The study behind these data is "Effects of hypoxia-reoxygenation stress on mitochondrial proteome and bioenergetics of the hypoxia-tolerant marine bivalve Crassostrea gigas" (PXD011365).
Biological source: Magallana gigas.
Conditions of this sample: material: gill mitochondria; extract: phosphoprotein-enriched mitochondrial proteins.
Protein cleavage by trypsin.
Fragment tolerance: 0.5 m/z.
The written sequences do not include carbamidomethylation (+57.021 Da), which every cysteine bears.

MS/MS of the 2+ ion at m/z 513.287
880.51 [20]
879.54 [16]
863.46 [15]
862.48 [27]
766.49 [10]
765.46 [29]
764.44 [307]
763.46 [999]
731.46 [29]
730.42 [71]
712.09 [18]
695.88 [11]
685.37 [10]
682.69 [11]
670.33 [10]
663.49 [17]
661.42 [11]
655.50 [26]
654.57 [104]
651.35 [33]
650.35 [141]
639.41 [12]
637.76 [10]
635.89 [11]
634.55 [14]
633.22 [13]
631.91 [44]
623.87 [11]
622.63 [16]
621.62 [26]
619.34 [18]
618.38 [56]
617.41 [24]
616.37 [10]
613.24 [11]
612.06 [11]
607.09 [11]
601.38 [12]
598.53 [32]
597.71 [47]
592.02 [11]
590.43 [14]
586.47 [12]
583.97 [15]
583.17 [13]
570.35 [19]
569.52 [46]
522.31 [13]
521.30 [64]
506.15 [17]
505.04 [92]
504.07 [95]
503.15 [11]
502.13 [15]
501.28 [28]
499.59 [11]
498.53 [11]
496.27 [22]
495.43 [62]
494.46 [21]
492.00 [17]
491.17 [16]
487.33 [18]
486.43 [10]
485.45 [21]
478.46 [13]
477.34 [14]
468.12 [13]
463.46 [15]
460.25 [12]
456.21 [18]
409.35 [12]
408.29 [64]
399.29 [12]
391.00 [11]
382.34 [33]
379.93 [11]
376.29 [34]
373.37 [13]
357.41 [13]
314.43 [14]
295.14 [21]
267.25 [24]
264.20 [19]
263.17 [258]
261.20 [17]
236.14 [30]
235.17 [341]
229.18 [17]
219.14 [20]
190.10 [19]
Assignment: YVLELFNK (confidence 99%)
Molecular formula: C50H76N10O13
Explained intensity: 62%
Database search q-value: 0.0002
Observed mass: 1024.559 Da
Matched peaks:
y6: 763.46
a2: 235.17
y6 13C: 764.44
b2: 263.17
y5: 650.35
prec-H2O++: 504.07
y3: 408.29
y4: 521.30
b5: 618.38
b3: 376.29
y6++: 382.34
y5 13C: 651.35
b6: 765.46
b5 13C: 619.34
y4 13C: 522.31
y3 13C: 409.35
b6 13C: 766.49